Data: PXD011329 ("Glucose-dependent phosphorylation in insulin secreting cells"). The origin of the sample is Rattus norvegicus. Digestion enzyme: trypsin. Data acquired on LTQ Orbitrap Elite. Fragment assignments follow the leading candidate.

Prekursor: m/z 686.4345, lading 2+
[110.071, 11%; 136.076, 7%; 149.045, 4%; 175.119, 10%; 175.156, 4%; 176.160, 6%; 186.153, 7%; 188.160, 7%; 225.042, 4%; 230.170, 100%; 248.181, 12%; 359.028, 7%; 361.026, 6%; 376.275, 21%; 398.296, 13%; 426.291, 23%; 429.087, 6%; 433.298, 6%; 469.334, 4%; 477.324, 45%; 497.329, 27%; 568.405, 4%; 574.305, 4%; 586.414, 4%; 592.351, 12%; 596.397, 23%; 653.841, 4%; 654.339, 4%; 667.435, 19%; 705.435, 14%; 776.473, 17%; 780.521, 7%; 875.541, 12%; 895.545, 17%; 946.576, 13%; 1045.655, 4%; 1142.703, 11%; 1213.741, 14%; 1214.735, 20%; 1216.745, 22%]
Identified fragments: whole tag = 230.170, y2 = 477.324, b3 = 497.329, b4 = 596.397, b2 = 426.291, y1 = 376.275, b5 = 667.435, y5 = 776.473, b7 = 895.545, y4 = 705.435, a2 = 398.296, y7 = 946.576, y3 = 592.351, y6 = 875.541, b6 = 780.521, a3 = 469.334, y8 = 1045.655, a4 = 568.405
Leading candidate: [TMT6plex]-PVAVALDTK[TMT6plex]
Confidence: 0.90
Modified residues: a TMT 6/10/11-plex tag on the N-terminus and a TMT 6/10/11-plex tag on K9 | Elemental formula: C57[13C]8H112N12[15N]2O17 | Monoisotopic mass: 1370.8539 Da | Bonds covered: 8 of 8 | Neutral mass: 1370.854 Da | Residues whose order the peaks leave open: none